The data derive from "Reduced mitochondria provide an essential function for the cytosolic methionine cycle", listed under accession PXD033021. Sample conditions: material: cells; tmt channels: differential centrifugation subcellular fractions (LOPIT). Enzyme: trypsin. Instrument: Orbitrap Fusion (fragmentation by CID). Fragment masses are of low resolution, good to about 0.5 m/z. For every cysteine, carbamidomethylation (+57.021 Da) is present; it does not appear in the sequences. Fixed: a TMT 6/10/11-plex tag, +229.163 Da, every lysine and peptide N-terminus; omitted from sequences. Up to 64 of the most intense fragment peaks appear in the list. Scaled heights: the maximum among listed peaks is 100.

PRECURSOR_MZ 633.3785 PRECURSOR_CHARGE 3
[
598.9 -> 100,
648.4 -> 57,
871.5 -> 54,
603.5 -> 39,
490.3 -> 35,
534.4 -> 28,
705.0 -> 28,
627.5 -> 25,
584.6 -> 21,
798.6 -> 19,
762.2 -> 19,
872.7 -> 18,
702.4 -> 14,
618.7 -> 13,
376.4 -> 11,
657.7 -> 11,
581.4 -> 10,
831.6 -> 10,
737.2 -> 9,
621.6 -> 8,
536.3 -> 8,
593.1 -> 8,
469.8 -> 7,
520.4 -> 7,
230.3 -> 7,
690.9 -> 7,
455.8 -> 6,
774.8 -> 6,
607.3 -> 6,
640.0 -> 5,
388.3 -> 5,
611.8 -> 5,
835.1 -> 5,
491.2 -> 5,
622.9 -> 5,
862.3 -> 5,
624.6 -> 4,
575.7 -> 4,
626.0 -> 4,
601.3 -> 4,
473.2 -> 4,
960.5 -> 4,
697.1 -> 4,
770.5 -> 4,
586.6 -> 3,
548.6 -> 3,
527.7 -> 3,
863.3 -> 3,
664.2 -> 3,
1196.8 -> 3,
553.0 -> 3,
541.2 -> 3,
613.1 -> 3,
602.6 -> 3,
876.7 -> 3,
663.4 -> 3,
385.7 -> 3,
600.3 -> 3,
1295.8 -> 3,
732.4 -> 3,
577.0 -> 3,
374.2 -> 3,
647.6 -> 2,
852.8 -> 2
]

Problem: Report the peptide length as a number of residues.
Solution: Its length is 10 residues.

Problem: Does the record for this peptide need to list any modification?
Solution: No reportable modification.

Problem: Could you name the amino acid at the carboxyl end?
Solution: K, that is, lysine.

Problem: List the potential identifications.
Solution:
1) KTSYEEVINK | confident

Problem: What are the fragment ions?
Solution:
376.4 → y(1)
490.3 → y(2)
491.2 → y(2) isotope
534.4 → b(5)++
598.9 → b(6)++
603.5 → y(3)
627.5 → precursor-H2O+++
648.4 → b(7)++
702.4 → y(4)
705.0 → b(8)++
762.2 → b(9)++
831.6 → y(5)
1196.8 → b(6)
1295.8 → b(7)

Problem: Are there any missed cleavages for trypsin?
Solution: Count: 1. Location: after K1.

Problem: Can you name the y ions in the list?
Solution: y1, y2, y3, y4 and y5.

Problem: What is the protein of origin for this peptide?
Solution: proline--tRNA ligase (PAPYR_8004, A0ABQ8UBN1), residues 385 to 394.